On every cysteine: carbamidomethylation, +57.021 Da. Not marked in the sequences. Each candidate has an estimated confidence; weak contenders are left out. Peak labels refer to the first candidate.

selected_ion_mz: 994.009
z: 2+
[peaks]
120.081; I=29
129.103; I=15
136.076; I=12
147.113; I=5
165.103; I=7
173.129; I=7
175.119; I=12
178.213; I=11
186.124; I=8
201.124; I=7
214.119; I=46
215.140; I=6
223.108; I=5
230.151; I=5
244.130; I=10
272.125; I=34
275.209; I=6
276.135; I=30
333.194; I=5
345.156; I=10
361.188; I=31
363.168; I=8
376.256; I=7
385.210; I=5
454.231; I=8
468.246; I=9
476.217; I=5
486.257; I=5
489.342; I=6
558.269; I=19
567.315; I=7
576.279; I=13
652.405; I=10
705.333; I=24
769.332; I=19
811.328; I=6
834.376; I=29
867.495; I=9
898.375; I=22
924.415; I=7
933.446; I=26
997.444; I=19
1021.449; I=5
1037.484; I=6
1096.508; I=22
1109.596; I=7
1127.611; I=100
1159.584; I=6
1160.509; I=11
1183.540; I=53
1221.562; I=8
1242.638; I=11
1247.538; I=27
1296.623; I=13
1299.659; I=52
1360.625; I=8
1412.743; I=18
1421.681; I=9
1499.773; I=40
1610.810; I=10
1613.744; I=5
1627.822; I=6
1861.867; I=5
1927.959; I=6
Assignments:
* 147.11 = y1 +K
* 275.21 = y2 +K
* 376.26 = y3 +T
* 489.34 = y4 +L
* 652.41 = y5 +Y
* 867.50 = y7 +SQ
* 1127.61 = y9 +PY
* 1242.64 = y10 +D
* 1299.66 = y11 +G
* 1412.74 = y12 +L
* 1499.77 = y13 +S
* 1627.82 = y14 +Q
* 129.10 = y1-H2O
* 1109.60 = y9-H2O
* 1610.81 = y14-NH3
* 345.16 = internal-FQS-H2O
* 363.17 = internal-FQS
* 476.22 = internal-PYSQ
* 120.08 = Imm-F
* 136.08 = Imm-Y
Ranking: {"[+42.0106]-GIFQSLGDPYSQYLTKK": "secure, 99%"}
Bond coverage: 12 of 16

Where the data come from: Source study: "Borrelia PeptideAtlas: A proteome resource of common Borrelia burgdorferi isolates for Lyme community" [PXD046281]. Sampled organism(s): Borreliella burgdorferi. Experimental condition: run type: fraction series; strain: B31-5A4; extract: total proteome, high pH reversed-phase fractionation; fraction: fraction 14.